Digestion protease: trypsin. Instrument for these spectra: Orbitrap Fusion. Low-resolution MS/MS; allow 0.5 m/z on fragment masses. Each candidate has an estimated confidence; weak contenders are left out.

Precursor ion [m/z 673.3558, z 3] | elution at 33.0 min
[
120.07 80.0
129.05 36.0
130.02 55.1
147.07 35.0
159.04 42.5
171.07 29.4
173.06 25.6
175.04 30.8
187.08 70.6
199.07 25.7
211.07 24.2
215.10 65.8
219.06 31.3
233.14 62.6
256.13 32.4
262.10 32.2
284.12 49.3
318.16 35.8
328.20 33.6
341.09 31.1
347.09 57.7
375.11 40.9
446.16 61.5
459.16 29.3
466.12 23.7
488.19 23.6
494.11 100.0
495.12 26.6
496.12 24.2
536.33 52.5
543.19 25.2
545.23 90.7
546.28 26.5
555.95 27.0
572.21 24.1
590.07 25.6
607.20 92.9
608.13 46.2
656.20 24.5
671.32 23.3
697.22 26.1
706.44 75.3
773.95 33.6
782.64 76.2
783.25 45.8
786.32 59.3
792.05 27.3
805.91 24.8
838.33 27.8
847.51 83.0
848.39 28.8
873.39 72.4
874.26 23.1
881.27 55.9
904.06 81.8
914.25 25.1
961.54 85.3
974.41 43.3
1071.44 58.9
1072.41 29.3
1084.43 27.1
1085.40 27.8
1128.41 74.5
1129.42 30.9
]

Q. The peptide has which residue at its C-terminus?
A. Arginine, symbol R.

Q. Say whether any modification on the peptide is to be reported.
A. Yes. Reportable: oxidation on M1.

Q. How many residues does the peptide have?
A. Length: 18 residues.

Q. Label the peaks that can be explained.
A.
y1: 175.04
y2: 262.10
y3: 375.11
y4: 446.16
y5: 545.23
y7: 786.32
y8: 873.39
y9: 974.41
y9^2+: 488.19
y10: 1071.44
y10^2+: 536.33
y11: 1128.41
y13^2+: 706.44
b2: 219.06
b3: 347.09
b4: 494.11
b5: 607.20
y6-NH3: 656.20
y11-H2O^2+: 555.95
b5-NH3: 590.07
a4: 466.12
Imm-F: 120.07
Imm-W: 159.04
b4 M+1: 495.12
y5 M+1: 546.28
b5 M+1: 608.13
y8 M+1: 874.26
y10 M+1: 1072.41
y11 M+1: 1129.42

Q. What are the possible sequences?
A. M[Oxidation]AQFIPWGPTSIQVALSR
Certainty: firm, 99%
Not ruled out: n/a

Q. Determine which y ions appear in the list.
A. y1, y2, y3, y4, y5, y7, y8, y9, y10, y11 and y13.

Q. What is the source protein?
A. Tubulin gamma-1 chain (gammaTub23C, P23257, Drosophila melanogaster), residues 350 to 367.